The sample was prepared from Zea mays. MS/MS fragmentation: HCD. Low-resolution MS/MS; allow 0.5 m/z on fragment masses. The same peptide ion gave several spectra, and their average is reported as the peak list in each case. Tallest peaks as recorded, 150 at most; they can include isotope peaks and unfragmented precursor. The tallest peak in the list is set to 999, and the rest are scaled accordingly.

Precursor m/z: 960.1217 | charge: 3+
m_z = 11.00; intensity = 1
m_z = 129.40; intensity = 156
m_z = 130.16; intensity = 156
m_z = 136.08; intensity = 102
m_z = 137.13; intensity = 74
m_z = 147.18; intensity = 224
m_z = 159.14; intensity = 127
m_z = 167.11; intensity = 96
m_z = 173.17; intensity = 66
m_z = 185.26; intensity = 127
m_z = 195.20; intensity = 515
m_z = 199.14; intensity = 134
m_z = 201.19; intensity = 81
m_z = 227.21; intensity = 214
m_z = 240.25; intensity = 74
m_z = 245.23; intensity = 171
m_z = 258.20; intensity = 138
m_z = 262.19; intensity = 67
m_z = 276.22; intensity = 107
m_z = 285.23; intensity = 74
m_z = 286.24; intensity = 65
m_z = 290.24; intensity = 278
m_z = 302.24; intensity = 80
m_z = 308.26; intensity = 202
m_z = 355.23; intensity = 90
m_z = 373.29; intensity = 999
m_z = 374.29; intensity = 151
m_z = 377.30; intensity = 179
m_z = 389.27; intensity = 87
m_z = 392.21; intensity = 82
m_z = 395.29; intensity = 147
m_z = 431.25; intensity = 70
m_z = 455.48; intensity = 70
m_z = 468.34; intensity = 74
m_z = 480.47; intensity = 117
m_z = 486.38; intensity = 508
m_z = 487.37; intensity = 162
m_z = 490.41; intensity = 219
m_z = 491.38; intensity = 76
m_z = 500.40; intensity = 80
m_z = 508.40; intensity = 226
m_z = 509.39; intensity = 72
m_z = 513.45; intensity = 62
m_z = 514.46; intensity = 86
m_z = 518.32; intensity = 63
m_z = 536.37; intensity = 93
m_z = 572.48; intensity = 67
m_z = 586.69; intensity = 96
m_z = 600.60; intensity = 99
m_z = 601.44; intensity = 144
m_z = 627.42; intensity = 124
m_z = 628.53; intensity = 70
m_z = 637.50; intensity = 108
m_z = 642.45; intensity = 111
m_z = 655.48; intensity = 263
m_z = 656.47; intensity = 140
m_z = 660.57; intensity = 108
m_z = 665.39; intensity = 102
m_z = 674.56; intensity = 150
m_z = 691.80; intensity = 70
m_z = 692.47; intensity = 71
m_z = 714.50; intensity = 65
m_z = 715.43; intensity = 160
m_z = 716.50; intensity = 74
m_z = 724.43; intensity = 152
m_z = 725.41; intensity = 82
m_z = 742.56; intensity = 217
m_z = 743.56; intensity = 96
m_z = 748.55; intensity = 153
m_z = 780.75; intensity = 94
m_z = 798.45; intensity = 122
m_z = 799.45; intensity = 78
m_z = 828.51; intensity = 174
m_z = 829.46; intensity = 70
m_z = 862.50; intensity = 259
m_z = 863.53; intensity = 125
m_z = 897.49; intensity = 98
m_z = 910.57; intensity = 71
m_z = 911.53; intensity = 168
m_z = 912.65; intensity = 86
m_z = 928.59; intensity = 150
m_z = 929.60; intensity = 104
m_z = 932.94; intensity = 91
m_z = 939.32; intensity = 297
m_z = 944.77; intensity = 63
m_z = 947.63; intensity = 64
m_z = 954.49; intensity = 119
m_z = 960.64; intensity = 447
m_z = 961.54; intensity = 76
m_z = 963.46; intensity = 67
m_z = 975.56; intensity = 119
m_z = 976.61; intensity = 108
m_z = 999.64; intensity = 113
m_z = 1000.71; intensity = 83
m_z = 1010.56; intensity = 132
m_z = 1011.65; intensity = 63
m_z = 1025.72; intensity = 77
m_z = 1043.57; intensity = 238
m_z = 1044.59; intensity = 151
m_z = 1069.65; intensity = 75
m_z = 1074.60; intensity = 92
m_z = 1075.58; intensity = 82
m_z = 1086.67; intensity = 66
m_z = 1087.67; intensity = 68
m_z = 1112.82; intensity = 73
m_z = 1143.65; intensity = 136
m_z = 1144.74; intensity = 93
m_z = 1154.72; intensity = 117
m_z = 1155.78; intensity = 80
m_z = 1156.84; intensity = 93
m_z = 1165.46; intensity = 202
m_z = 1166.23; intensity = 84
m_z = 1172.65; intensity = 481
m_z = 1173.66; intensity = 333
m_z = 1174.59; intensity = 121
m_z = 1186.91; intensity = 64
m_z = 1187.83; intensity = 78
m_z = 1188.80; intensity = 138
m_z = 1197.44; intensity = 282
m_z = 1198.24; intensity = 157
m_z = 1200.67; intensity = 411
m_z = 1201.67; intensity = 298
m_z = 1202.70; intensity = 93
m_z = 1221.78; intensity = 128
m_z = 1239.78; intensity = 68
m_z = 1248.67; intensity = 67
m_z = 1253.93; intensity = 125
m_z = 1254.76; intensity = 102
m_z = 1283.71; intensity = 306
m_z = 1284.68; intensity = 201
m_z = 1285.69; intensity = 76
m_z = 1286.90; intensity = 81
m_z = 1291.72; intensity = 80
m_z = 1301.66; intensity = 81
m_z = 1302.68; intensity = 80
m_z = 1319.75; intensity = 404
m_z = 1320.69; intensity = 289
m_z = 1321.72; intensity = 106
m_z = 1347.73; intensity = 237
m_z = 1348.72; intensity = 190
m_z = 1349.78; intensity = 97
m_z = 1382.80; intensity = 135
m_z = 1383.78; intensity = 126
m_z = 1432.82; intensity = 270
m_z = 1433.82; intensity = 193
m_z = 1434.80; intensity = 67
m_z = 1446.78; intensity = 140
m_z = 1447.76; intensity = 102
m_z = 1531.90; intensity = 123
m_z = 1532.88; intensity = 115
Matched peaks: 147.18 (y1 +K), 276.22 (y2 +E), 373.29 (y3 +P), 486.38 (y4 +L), 601.44 (y5 +D), 748.55 (y6 +F), 862.50 (y7 +N), 999.64 (y8 +H), 500.40 (y8++), 1086.67 (y9 +S), 1143.65 (y10 +G), 572.48 (y10++), 1200.67 (y11 +G), 1347.73 (y12 +M(ox)), 674.56 (y12++), 1446.78 (y13 +V), 780.75 (y14++ +L), 1112.82 (y19++), 195.20 (b2 +HG), 308.26 (b3 +L), 395.29 (b4 +S), 508.40 (b5 +I), 655.48 (b6 +F), 742.56 (b7 +S), 928.59 (b8 +W), 1043.57 (b9 +D), 1172.65 (b10 +E), 1319.75 (b11 +F), 660.57 (b11++), 1432.82 (b12 +L), 1531.90 (b13 +V), 1197.44 (b21++), 1253.93 (b22++ +L), 258.20 (y2-H2O), 468.34 (y4-H2O), 290.24 (b3-H2O), 377.30 (b4-H2O), 490.41 (b5-H2O), 910.57 (b8-H2O), 1301.66 (b11-H2O), 627.42 (a6), 714.50 (a7), 1291.72 (a11), 954.49 (prec-H2O+++), 159.14 (immonium W), 374.29 (y3 isotope), 487.37 (y4 isotope), 491.38 (b5-H2O isotope), 509.39 (b5 isotope), 656.47 (b6 isotope), 743.56 (b7 isotope), 863.53 (y7 isotope), 929.60 (b8 isotope), 1000.71 (y8 isotope), 1044.59 (b9 isotope), 1144.74 (y10 isotope), 1173.66 (b10 isotope), 1201.67 (y11 isotope), 1302.68 (b11-H2O isotope), 1320.69 (b11 isotope), 1348.72 (y12 isotope), 1433.82 (b12 isotope), 1447.76 (y13 isotope), 1532.88 (b13 isotope)
Peptide: HGLSIFSWDEFLVM(ox)GGSHNFDLPEK (high)
Mods: oxidation on M14
Elemental formula: C132H188N32O39S
Monoisotopic mass: 2877.3432 Da
Explained intensity: 57%